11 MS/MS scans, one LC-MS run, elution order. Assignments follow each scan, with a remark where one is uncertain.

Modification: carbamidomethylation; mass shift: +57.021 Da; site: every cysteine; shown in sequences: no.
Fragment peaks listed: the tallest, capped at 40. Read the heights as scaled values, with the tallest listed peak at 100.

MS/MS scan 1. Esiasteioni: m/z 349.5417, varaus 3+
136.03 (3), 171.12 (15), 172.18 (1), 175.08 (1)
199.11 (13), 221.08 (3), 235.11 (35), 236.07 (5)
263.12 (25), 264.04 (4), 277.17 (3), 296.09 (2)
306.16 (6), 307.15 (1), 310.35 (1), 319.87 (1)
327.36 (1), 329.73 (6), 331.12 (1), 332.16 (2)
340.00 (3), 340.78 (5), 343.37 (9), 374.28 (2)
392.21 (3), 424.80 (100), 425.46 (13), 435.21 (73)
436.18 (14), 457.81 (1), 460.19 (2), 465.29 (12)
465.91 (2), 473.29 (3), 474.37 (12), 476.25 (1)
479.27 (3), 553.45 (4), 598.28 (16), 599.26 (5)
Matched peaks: 343.37 = y3 +PAR | 553.45 = y5 +PI | 277.17 = y5^2+ | 374.28 = y7^2+ +GH | 424.80 = y8^2+ +T | 474.37 = y9^2+ +V | 199.11 = b2 +VV | 465.29 = y9-H2O^2+ | 171.12 = a2
Match: VVTGHPIPAR (99%)
Modified residues: none
Chemical formula: C47H79N15O12
Monoisotopic mass: 1045.6033 Da
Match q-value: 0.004
Taxon: Thermaerobacillus caldiproteolyticus
Neutral mass: 1045.603 Da
Residues whose order the peaks leave open: G4-H5, P6-I7, P8-R10

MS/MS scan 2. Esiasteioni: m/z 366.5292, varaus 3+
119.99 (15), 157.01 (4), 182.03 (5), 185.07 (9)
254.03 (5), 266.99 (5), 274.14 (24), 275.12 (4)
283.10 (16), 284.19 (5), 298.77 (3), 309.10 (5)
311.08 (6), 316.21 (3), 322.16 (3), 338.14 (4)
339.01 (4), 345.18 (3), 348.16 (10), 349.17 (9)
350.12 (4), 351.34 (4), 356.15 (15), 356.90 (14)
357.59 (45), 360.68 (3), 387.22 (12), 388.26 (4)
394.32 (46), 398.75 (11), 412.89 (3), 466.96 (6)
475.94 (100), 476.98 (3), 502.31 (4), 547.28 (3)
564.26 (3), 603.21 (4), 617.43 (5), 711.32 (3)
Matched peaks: 274.14 = y2 +VR | 387.22 = y3 +I | 502.31 = y4 +D | 316.21 = y5^2+ +E | 394.32 = y6^2+ +R | 475.94 = y7^2+ +Y | 311.08 = b2 +FY | 298.77 = b4^2+ +RE | 711.32 = b5 +D | 356.15 = b5^2+ | 412.89 = b6^2+ +I | 283.10 = a2 | 119.99 = imm(F) | 388.26 = y3 M+1
Match: FYREDIVR (99%)
Modified residues: none
Chemical formula: C50H76N14O14
Monoisotopic mass: 1096.5665 Da
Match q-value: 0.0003
Taxon: Thermaerobacillus caldiproteolyticus
Neutral mass: 1096.566 Da
Residues whose order the peaks leave open: V7-R8

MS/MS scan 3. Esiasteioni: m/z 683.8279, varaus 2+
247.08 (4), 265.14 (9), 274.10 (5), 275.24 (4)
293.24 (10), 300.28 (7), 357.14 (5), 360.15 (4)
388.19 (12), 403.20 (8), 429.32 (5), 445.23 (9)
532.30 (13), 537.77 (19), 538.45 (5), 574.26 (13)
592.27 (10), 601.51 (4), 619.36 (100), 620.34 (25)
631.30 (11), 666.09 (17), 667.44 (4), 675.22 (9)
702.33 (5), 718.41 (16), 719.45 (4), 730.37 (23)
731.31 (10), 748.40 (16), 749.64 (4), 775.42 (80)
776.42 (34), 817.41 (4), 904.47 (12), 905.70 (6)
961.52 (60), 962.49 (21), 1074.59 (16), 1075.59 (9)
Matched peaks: 274.10 = y2 +VR | 403.20 = y3 +E | 532.30 = y4 +E | 619.36 = y5 +S | 718.41 = y6 +V | 775.42 = y7 +G | 904.47 = y8 +E | 961.52 = y9 +G | 1074.59 = y10 +L | 537.77 = y10^2+ | 293.24 = b2 +EY | 592.27 = b5 +LGE | 748.40 = b7 +GV | 388.19 = b3-H2O | 445.23 = b4-H2O | 574.26 = b5-H2O | 631.30 = b6-H2O | 730.37 = b7-H2O | 817.41 = b8-H2O | 265.14 = a2 | 620.34 = y5 M+1 | 719.45 = y6 M+1 | 731.31 = b7-H2O M+1 | 776.42 = y7 M+1 | 962.49 = y9 M+1 | 1075.59 = y10 M+1
Match: EYLGEGVSEEVR (99%)
Modified residues: none
Chemical formula: C58H91N15O23
Monoisotopic mass: 1365.6412 Da
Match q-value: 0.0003
Taxon: Thermaerobacillus caldiproteolyticus
Neutral mass: 1365.641 Da
Residues whose order the peaks leave open: E1-Y2, V11-R12

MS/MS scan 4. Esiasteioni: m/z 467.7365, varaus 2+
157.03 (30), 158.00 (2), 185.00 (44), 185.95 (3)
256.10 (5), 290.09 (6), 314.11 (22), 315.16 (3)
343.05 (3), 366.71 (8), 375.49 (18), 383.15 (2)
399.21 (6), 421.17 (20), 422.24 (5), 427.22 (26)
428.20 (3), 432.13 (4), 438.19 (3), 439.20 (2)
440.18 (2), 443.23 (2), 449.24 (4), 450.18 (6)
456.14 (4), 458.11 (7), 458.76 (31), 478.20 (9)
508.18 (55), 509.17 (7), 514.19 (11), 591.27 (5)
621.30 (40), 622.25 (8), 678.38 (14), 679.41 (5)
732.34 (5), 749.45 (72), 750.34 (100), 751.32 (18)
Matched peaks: 290.09 = y2 +DR | 421.17 = y3 +M | 508.18 = y4 +S | 621.30 = y5 +L | 750.34 = y6 +E | 375.49 = y6^2+ | 185.00 = b2 +AL | 314.11 = b3 +E | 427.22 = b4 +L | 514.19 = b5 +S | 399.21 = a4 | 157.03 = y1-H2O or a2 | 458.76 = precursor-H2O^2+ | 422.24 = y3 M+1 | 428.20 = b4 M+1 | 509.17 = y4 M+1 | 622.25 = y5 M+1 | 751.32 = y6 M+1
Match: ALELSMDR (99%)
Modified residues: none
Chemical formula: C38H67N11O14S
Monoisotopic mass: 933.4590 Da
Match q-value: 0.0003
Taxon: Thermaerobacillus caldiproteolyticus
Neutral mass: 933.458 Da
Residues whose order the peaks leave open: A1-L2, D7-R8

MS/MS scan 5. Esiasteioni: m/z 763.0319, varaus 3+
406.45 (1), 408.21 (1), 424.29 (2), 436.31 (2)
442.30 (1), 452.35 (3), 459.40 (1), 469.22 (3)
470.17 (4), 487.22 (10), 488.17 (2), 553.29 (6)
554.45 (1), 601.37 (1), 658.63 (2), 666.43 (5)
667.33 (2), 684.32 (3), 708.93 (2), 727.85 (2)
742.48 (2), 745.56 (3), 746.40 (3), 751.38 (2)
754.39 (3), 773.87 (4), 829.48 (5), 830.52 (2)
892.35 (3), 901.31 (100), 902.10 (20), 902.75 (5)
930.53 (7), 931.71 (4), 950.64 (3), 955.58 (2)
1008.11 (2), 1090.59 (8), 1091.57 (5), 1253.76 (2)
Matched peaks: 901.31 = y15^2+ | 950.64 = y16^2+ +V | 487.22 = b5 | 470.17 = b5-NH3 | 488.17 = b5 M+1
Match: DGTNVPGTPPMHPLDRYEYK (60%)
Neutral mass: 2286.074 Da

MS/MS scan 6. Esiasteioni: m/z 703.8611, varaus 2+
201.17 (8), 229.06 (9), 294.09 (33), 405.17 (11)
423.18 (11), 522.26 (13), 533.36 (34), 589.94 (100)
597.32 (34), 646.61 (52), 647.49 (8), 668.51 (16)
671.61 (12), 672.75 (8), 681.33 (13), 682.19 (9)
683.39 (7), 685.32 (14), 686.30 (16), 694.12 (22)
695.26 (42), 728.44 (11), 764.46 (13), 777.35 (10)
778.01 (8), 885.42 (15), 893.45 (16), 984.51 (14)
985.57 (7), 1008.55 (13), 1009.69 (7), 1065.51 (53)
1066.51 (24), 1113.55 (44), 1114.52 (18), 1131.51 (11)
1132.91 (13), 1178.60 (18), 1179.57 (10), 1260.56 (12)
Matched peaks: 294.09 = y2 +FK | 423.18 = y3 +E | 522.26 = y4 +V | 764.46 = y6 +NK | 893.45 = y7 +E | 1008.55 = y8 +D | 1065.51 = y9 +G | 533.36 = y9^2+ | 1178.60 = y10 +L | 589.94 = y10^2+ | 646.61 = y11^2+ +I | 229.06 = b2 +DI | 885.42 = b8 | 984.51 = b9 +V | 1113.55 = b10 +E | 1260.56 = b11 +F | 405.17 = y3-H2O | 201.17 = a2 | 695.26 = precursor-H2O^2+ | 985.57 = b9 M+1 | 1009.69 = y8 M+1 | 1066.51 = y9 M+1 | 1114.52 = b10 M+1 | 1179.57 = y10 M+1
Match: DILGDENKVEFK (99%)
Modified residues: none
Chemical formula: C62H99N15O22
Monoisotopic mass: 1405.7089 Da
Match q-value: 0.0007
Taxon: Thermaerobacillus caldiproteolyticus
Neutral mass: 1405.708 Da
Residues whose order the peaks leave open: N7-K8

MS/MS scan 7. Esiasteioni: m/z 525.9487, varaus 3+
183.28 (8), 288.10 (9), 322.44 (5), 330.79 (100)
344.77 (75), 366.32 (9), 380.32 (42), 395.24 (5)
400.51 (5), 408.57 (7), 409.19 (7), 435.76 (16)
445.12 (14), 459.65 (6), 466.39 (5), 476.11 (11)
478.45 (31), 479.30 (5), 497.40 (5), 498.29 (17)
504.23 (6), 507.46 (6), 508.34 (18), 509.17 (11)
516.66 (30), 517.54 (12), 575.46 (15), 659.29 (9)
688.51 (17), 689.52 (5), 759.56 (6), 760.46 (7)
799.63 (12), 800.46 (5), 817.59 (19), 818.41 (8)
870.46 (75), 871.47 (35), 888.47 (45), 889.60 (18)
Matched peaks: 659.29 = y4 | 760.46 = y5 +T | 817.59 = y6 +G | 888.47 = y7 +A | 445.12 = y7^2+ | 478.45 = b4 | 575.46 = b5 +P | 288.10 = b5^2+ | 688.51 = b6 +I | 344.77 = b6^2+ | 759.56 = b7 +A | 380.32 = b7^2+ | 459.65 = b9^2+ +GT | 435.76 = y7-H2O^2+ | 322.44 = a3 | 689.52 = b6 M+1 | 818.41 = y6 M+1 | 889.60 = y7 M+1
Match: LHVQPIAGTYWYK (99%)
Modified residues: none
Chemical formula: C77H110N18O18
Monoisotopic mass: 1574.8245 Da
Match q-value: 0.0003
Taxon: Thermaerobacillus caldiproteolyticus
Neutral mass: 1574.824 Da
Residues whose order the peaks leave open: L1-Q4, Y10-K13

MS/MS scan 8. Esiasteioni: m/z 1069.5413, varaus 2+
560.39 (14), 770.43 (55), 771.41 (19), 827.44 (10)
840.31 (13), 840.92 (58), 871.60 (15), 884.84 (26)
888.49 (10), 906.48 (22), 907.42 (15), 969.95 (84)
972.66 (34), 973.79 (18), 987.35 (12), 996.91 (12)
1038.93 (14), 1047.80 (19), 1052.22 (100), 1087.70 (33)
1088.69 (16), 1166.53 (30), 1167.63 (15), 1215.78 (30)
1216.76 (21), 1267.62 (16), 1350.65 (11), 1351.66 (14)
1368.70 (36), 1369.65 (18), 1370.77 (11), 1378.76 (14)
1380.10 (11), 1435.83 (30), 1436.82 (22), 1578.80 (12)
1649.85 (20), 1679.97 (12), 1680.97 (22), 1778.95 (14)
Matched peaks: 560.39 = y5 | 770.43 = y7 +PL | 871.60 = y8 +T | 972.66 = y9 +T | 1087.70 = y10 +D | 1215.78 = y11 +K | 1378.76 = y12 +Y | 1435.83 = y13 +G | 1679.97 = y15 +PF | 840.92 = y15^2+ | 969.95 = y18^2+ +GNS | 1166.53 = b11 | 1267.62 = b12 +T | 1368.70 = b13 +T | 1578.80 = b15 +PL | 1649.85 = b16 +A | 906.48 = b9-NH3 | 1350.65 = b13-H2O | 1351.66 = b13-NH3 | 771.41 = y7 M+1 | 907.42 = b9-NH3 M+1 | 973.79 = y9 M+1 | 1088.69 = y10 M+1 | 1167.63 = b11 M+1 | 1216.76 = y11 M+1 | 1369.65 = b13 M+1 | 1436.82 = y13 M+1
Match: AEGNSPFGYKDTTPLAQLTK (99%)
Modified residues: none
Chemical formula: C95H148N24O32
Monoisotopic mass: 2137.0691 Da
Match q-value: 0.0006
Taxon: Thermaerobacillus caldiproteolyticus
Neutral mass: 2137.068 Da
Residues whose order the peaks leave open: A1-E2, G3-S5, P6-F7, P14-L15, Q17-K20

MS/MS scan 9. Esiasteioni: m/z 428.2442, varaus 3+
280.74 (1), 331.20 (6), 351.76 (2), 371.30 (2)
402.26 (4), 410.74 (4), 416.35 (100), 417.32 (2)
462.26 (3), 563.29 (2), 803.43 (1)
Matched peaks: 331.20 = y3 +LAK | 462.26 = y4 +M | 563.29 = y5 +T | 402.26 = b7-H2O^2+
Match: ELHLLNTMLAK (90%)
Modified residues: none
Chemical formula: C57H99N15O16S
Monoisotopic mass: 1281.7115 Da
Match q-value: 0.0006
Taxon: Thermaerobacillus caldiproteolyticus
Neutral mass: 1281.711 Da
Residues whose order the peaks leave open: E1-N6, L9-K11

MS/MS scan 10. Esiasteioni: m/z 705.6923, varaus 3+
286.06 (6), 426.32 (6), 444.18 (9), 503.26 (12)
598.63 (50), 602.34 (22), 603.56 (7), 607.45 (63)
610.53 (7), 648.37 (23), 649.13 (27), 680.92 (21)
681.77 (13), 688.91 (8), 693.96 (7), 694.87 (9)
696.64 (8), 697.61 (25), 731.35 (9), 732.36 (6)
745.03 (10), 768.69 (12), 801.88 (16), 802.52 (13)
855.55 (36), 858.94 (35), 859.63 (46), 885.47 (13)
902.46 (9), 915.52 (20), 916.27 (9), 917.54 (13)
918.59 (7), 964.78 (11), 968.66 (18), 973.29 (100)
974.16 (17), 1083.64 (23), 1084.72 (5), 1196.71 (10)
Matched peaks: 503.26 = y4 | 602.34 = y5 +V | 731.35 = y6 +E | 917.54 = y7 +W | 607.45 = y10^2+ +PAK | 680.92 = y11^2+ +F | 745.03 = y12^2+ +Q | 801.88 = y13^2+ +N | 858.94 = y14^2+ +N | 915.52 = y15^2+ +L | 973.29 = y16^2+ +D | 649.13 = y16^3+ | 286.06 = b3 +GID | 902.46 = b8 | 1196.71 = y10-NH3 | 885.47 = b8-NH3 | 918.59 = y7 M+1
Match: GIDLNNQFPAKWEVEQAR (99%)
Modified residues: none
Chemical formula: C94H143N27O29
Monoisotopic mass: 2114.0545 Da
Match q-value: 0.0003
Taxon: Thermaerobacillus caldiproteolyticus
Neutral mass: 2114.055 Da
Residues whose order the peaks leave open: G1-I2, P9-K11, E15-R18

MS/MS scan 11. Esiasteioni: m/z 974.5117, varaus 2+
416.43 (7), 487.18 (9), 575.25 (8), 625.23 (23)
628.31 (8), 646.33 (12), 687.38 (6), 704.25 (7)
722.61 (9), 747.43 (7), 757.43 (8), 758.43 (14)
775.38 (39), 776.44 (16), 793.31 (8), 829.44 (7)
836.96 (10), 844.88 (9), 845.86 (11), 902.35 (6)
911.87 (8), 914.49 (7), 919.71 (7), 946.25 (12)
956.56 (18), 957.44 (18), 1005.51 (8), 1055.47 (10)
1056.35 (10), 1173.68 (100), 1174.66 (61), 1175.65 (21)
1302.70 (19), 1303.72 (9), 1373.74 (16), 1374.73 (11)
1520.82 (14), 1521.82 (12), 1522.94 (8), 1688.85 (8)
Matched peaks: 416.43 = y4 | 487.18 = y5 +A | 758.43 = y8 +ASI | 1005.51 = y10 +SC | 1173.68 = y12 +PA | 1302.70 = y13 +E | 1373.74 = y14 +A | 1520.82 = y15 +F | 845.86 = y17^2+ +GI | 575.25 = b5 | 646.33 = b6 +A | 775.38 = b7 +E | 1688.85 = b17 | 844.88 = b17^2+ | 836.96 = y17-H2O^2+ | 628.31 = b6-H2O | 757.43 = b7-H2O | 747.43 = a7 | 776.44 = b7 M+1 | 1174.66 = y12 M+1 | 1303.72 = y13 M+1 | 1374.73 = y14 M+1 | 1521.82 = y15 M+1
Match: KEGIFAEPASCASIAGVIK (99%)
Modified residues: only the fixed ones
Chemical formula: C86H142N22O27S
Monoisotopic mass: 1947.0135 Da
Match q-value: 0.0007
Taxon: Thermaerobacillus caldiproteolyticus
Neutral mass: 1947.009 Da
Residues whose order the peaks leave open: K1-E2, G3-I4, P8-A9, S10-C11, A12-I14, G16-V17, I18-K19

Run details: The sample was sourced from Thermaerobacillus caldiproteolyticus. Digestion enzyme: trypsin. Peptides were fragmented with CID and the spectra were recorded on LTQ Orbitrap Elite. MS2 resolution: low (0.5 m/z tolerance).